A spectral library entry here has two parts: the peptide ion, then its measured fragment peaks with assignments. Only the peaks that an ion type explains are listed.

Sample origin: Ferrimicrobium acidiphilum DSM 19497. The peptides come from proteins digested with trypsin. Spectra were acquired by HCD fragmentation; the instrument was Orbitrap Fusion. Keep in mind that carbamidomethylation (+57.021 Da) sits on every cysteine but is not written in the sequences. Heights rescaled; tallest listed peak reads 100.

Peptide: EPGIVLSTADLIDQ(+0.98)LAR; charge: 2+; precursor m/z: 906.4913
(379.198) 45 "b4-H2O"
(478.267) 47 "b5-H2O"
(488.284) 19 "y4"
(829.476) 18 "y7"
(944.492) 20 "y8"
(1015.555) 15 "y9"
(1116.596) 27 "y10"
(1203.624) 100 "y11"
(1316.712) 90 "y12"
(1415.776) 57 "y13"
Chance of being right: 95%

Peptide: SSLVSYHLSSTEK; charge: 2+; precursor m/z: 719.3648
(147.113) 5 "y1"
(175.071) 6 "b2"
(270.145) 31 "b3-H2O"
(288.155) 24 "b3"
(359.227) 6 "a4"
(369.215) 4 "b4-H2O"
(387.223) 12 "b4"
(456.242) 4 "b5-H2O"
(464.238) 6 "y4"
(474.253) 7 "b5"
(482.739) 5 "y8(2+)"
(501.244) 3 "int SYHL"
(526.257) 13 "y9(2+)"
(551.268) 19 "y5"
(575.791) 28 "y10(2+)"
(619.306) 3 "b6-H2O"
(632.333) 22 "y11(2+)"
(664.350) 16 "y6"
(675.853) 7 "y12(2+)"
(710.359) 21 "precursor-H2O(2+)"
(746.383) 4 "a7"
(774.382) 8 "b7"
(801.409) 34 "y7"
(887.462) 7 "b8"
(964.473) 34 "y8"
(1051.506) 100 "y9"
(1150.572) 35 "y10"
(1273.600) 4 "b12-H2O"
(1291.606) 8 "b12"
Chance of being right: 99%